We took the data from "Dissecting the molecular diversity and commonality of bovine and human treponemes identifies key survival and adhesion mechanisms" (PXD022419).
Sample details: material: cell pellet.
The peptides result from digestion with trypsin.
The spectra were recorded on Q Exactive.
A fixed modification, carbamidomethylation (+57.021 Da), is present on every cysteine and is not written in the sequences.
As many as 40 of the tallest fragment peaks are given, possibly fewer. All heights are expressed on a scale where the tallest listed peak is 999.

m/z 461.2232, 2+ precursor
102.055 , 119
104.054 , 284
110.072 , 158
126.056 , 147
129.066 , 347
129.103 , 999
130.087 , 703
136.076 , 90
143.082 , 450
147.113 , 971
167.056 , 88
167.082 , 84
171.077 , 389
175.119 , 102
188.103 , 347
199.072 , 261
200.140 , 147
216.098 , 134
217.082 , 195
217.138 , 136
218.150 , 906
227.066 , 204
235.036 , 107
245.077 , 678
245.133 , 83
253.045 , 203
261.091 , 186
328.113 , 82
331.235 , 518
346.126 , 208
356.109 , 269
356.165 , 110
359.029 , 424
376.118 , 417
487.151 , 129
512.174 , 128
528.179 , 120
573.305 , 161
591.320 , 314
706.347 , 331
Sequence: NTDEMLAK 99%
Precursor mass error: +4.9 ppm
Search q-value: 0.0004
Observed mass: 920.432 Da
Order taken from the database: N1-T2, E4-M5
Peak identities: 102.055 Imm-E, 104.054 Imm-M, 129.103 y1-H2O, 130.087 y1-NH3, 147.113 y1, 188.103 a2, 199.072 b2-NH3, 200.140 y2-H2O, 216.098 b2, 217.082 int TD, 217.138 int ML-CO, 218.150 y2, 227.066 int DE-H2O, 245.077 int DE, 245.133 int ML, 261.091 int EM, 328.113 int TDE-H2O, 331.235 y3, 346.126 int TDE, 376.118 int DEM, 573.305 y5-H2O, 591.320 y5, 706.347 y6